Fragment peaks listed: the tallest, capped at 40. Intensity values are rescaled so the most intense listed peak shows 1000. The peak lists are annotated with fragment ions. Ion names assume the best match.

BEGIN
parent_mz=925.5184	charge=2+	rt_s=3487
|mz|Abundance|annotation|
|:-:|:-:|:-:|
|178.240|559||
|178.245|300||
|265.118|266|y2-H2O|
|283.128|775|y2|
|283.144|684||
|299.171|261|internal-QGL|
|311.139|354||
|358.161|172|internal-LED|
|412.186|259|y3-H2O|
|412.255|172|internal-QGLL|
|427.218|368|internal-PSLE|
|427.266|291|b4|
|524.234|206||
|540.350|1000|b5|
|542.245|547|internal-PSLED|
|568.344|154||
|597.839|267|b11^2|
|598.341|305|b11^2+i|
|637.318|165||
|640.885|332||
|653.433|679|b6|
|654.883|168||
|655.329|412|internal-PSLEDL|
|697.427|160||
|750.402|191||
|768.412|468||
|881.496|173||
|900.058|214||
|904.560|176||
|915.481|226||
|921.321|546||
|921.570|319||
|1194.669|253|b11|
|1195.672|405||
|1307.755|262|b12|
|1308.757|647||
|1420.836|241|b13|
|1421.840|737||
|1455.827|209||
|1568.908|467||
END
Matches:
1. IKQGLLPSLEDLLFYT (confidence 0.90)
Theoretical neutral mass: 1849.0237 Da
Precursor error: -0.8 ppm
Intensity explained: 45%
Backbone bonds with an ion: 7 of 15
Taxon: Homo sapiens
Observed mass: 1849.022 Da
Specificity: one end was not made by the enzyme
Order not fixed by the main ion series: I1-G4, P7-D11, Y15-T16

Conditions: Taxon: Homo sapiens. Sarkosyl fractionation of cortex; soluble tau immunoprecipitated (HJ8.7), insoluble pellet urea-solubilised; trypsin digestion; nanoLC C18, Orbitrap Fusion Lumos, DDA HCD for PTMs and SureQuant PRM with AQUA peptides for isoforms. Conditions of this sample: material: post mortem brain cortex. Enzymatic digestion was performed using trypsin. Acquired on Orbitrap Fusion Lumos with HCD.